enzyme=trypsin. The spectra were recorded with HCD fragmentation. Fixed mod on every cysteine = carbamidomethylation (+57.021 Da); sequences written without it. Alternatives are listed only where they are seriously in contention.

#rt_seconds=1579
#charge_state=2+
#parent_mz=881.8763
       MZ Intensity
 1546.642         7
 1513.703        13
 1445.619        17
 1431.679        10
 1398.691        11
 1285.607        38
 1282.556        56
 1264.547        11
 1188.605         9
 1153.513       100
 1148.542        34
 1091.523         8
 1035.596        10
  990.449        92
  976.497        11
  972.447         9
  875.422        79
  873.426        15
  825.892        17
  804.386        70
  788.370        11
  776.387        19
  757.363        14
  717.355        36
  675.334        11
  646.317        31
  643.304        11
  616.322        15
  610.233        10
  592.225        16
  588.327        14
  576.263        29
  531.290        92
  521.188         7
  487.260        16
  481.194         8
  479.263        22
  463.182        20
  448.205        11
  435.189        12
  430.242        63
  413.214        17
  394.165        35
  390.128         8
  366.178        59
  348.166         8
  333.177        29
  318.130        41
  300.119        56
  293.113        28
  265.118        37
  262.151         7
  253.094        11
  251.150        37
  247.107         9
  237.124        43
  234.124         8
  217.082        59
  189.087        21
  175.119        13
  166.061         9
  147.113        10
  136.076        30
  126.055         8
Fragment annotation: y1 +R = 175.12; y2 +S = 262.15; y4 +PA = 430.24; y5 +T = 531.29; y6 +D = 646.32; y7 +A = 717.36; y8 +S = 804.39; y9 +A = 875.42; y10 +D = 990.45; y11 +Y = 1153.51; y12 +E = 1282.56; y13 +Y = 1445.62; b2 +SE = 217.08; b3 +T = 318.13; b4 +Y = 481.19; b5 +E = 610.23; y4-NH3 = 413.21; y10-H2O = 972.45; y12-H2O = 1264.55; b3-H2O = 300.12; b4-H2O = 463.18; b5-H2O = 592.23; a2 = 189.09; internal TY-CO = 237.12; internal TY-H2O = 247.11; internal TY = 265.12; internal YE = 293.11; imm(Y) = 136.08
Sequences that fit: {"SETYEYDASADTPASR": "99%"}
Mods: none
Calculated mass: 1761.7330 Da
Mass error: +2.9 ppm
Intensity explained: 64%
Order not fixed by the main ion series: S1-E2, P13-A14
Probable second peptide in the scan: LHDLHGDSITVGADGEK (2+), giving y1 = 147.11; b2 = 251.15; y3 = 333.18; b3 = 366.18; y4 = 448.21; b4 = 479.26; y6 = 576.26; b5 = 616.32; y7 = 675.33; b7 = 788.37; y10 = 976.50; y11 = 1091.52; y12 = 1148.54; b11 = 1188.61; y13 = 1285.61; y14 = 1398.69; b14 = 1431.68